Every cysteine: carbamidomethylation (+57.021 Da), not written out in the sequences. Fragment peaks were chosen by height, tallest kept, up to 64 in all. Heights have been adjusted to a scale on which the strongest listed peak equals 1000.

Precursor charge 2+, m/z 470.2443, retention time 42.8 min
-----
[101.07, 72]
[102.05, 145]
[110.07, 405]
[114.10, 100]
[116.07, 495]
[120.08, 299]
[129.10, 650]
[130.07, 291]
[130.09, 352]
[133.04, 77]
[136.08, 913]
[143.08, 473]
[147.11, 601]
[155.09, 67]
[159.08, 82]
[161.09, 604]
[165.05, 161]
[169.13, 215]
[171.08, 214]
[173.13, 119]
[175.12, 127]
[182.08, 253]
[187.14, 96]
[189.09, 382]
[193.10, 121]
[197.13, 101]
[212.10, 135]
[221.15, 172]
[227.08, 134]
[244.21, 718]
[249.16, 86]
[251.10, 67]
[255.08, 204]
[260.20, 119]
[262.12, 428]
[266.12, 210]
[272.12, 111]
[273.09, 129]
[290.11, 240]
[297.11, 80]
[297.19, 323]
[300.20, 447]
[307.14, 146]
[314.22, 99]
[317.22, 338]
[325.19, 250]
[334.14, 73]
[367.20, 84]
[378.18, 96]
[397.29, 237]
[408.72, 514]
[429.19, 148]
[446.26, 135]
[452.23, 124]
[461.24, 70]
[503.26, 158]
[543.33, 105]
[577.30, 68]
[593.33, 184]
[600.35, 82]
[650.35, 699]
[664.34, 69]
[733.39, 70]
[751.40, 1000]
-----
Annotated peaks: 751.40 (y7); 650.35 (y6); 129.10 (y1-H2O); 161.09 (a2); 147.11 (y1); 189.09 (b2); 130.09 (y1-NH3); 317.22 (y3); 120.08 (F immonium); 171.08 (b2-H2O); 593.33 (y5); 102.05 (E immonium); 446.26 (y4); 260.20 (y2); 272.12 (b3-H2O); 367.20 (y7-H2O++); 334.14 (internal-GFE); 733.39 (y7-H2O); 461.24 (precursor-H2O++)
Top hit: STTGFEGLK - 0.99
Chemical formula: C41H66N10O15
Theoretical neutral mass: 938.4709 Da
Share of listed intensity explained: 39%
Cleavages seen: 7 of 8
Protein: Ral GTPase-activating protein subunit alpha/beta N-terminal domain-containing protein (EHI_166480, C4M7F4)
Location: 924-932
Organism: Entamoeba histolytica
Neutral mass: 938.474 Da
Residues the ladder does not order: S1-T2

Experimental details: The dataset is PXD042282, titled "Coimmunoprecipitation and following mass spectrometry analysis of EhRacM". The analysed material came from Entamoeba histolytica HM-1:IMSS. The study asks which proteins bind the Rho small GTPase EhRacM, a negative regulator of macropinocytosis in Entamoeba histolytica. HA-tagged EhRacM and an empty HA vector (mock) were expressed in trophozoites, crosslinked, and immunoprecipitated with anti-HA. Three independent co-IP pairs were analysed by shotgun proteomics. Recorded for this sample: strain: HM-1:IMSS; material: trophozoites; genotype: HA-EhRacM overexpression; treatment: DSP crosslinking; medium: BIS medium; extract: anti-HA co-immunoprecipitation eluate. For digestion, trypsin was used. The instrument in this experiment was Orbitrap Fusion Lumos.